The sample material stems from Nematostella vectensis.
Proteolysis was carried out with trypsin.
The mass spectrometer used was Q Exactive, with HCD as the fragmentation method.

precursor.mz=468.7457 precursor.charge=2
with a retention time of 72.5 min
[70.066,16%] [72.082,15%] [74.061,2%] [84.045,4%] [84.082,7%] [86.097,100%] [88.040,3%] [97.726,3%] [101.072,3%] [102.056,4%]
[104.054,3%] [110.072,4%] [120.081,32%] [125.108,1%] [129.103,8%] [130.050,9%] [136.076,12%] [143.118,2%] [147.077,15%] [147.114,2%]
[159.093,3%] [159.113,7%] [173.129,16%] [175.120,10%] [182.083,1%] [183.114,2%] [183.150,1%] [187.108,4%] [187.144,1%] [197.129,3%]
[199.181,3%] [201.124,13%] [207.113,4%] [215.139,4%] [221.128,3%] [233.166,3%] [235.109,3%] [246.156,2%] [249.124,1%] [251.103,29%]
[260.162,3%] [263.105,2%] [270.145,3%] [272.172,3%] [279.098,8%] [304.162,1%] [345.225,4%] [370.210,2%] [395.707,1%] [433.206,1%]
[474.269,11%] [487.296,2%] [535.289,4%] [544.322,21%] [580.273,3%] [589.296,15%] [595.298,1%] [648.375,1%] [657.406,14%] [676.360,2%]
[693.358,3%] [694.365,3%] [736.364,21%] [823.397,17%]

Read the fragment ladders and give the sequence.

Taking the precursor at m/z 468.7457 with its charge of 2+, we get a neutral mass of 935.477 Da.

For the y series, read from the C-terminus and start from water plus a proton (19.018):
y1 175.120: +156.102 = R
y2 246.156: +71.036 = A
y3 345.225: +99.069 = V
y4 474.269: +129.044 = E
y5 589.296: +115.027 = D
y6 736.364: +147.068 = F
y7 823.397: +87.033 = S
MH+ - last y ion: 113.09 = L/I

We match the spectrum to LSFDEVAR, calculated mass 935.471 Da. The steps do not tell L from I, so the letters chosen there are not shown by the ladders.

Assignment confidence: almost certain
Fragment assignments:
L/I immonium 86.097
F immonium 120.081
y6 736.364
y7 823.397
a2 173.129
y5 589.296
V immonium 72.082
b2 201.124
y4 474.269
y1 175.120
E immonium 102.056
E-H2O immonium 84.045
int SF-CO 207.113
y3 345.225
int SF 235.109
D immonium 88.040
y2 246.156
b2-H2O 183.114
int FD 263.105